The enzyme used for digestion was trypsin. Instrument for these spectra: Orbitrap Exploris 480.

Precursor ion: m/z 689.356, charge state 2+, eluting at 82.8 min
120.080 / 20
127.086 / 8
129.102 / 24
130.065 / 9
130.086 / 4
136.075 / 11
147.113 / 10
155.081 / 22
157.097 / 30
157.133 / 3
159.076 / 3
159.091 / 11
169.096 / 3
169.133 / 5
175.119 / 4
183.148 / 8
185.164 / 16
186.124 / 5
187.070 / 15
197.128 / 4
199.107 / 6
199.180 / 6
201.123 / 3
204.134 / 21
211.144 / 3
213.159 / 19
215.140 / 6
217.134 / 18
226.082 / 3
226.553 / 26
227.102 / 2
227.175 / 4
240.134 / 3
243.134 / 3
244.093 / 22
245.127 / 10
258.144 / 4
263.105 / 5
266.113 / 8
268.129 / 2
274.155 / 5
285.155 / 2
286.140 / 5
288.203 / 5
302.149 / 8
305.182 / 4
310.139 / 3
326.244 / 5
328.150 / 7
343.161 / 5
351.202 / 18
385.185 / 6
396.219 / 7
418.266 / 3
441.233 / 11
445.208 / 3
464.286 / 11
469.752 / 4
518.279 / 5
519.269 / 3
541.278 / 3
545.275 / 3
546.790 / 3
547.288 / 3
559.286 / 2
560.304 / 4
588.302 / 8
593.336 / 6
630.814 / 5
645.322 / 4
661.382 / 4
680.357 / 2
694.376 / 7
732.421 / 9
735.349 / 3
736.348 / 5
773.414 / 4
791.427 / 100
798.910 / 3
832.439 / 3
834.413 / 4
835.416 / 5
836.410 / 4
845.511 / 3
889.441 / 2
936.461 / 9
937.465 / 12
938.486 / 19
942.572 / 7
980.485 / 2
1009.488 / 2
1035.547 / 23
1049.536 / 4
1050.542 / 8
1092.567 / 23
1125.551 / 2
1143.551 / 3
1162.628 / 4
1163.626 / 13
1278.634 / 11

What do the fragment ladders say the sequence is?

Precursor record: m/z 689.356 | charge 2+ | neutral mass 1376.697 Da.

The y ladder begins at 19.018 (water plus a proton) and is read from the C-terminus:
y1 147.113: +128.095 = K
y2 204.134: +57.021 = G
y3 351.202: +147.068 = F
y4 464.286: +113.084 = L/I
y6 694.376: +230.090 = perhaps E + T, or M + V (order unknown)
y7 791.427: +97.051 = P
y9 1035.547: +244.120 = perhaps F + P, or L/I + M (order unknown)
y10 1092.567: +57.020 = G
y 1278.634: +186.067 = perhaps W, or A + D, or E + G (order unknown)
Between the last y ion and the whole peptide (MH+): 99.07 = V

Series: b; read from: N-terminus; start: a proton (1.007):
b 157.097: +156.090 = perhaps R, or G + V (order unknown)
b 286.140: +129.043 = E
b 343.161: +57.021 = G

Given the precursor mass, the b ion at 157.097 and the y ion at 1278.634 break bonds that are 57.02 apart: G

Together the steps give VGEG(244.120 Da)P(230.090 Da)LFGK, with each open stretch written as its mass. I and L are not distinguished.

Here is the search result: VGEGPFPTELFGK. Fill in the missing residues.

244.120 = PF (calculated 244.121)
230.090 = TE (calculated 230.090)
Its calculated mass is 1376.698 Da, and the precursor gives 1376.697.

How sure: very strong
Matched peaks: imm. F at 120.080, int GP-CO at 127.086, a2+ at 129.102, y1-NH3+ at 130.086, y1+ at 147.113, int GP at 155.081, b2+ at 157.097, int GE-CO at 159.076, y2-H2O+ at 186.124, int GE at 187.070, int PT at 199.107, y2+ at 204.134, int EL-CO at 215.140, int PF-CO at 217.134, int GEG-H2O at 226.082, int EL at 243.134, int GEG at 244.093, int PF at 245.127, a3+ at 258.144, b3-H2O+ at 268.129, b3+ at 286.140, int GPF at 302.149, int PTE-H2O at 310.139, int PTE at 328.150, b4+ at 343.161, y3+ at 351.202, y7++ at 396.219, int PTEL at 441.233, y4+ at 464.286, y8++ at 469.752, y9++ at 518.279, y10++ at 546.790, y10++ M+1 at 547.288, int PTELF at 588.302, y12-H2O++ at 630.814, int PTELFG at 645.322, y6+ at 694.376, y7-H2O+ at 773.414, y7+ at 791.427, b10-H2O+ at 1009.488, y9+ at 1035.547, y10+ at 1092.567, y12+ at 1278.634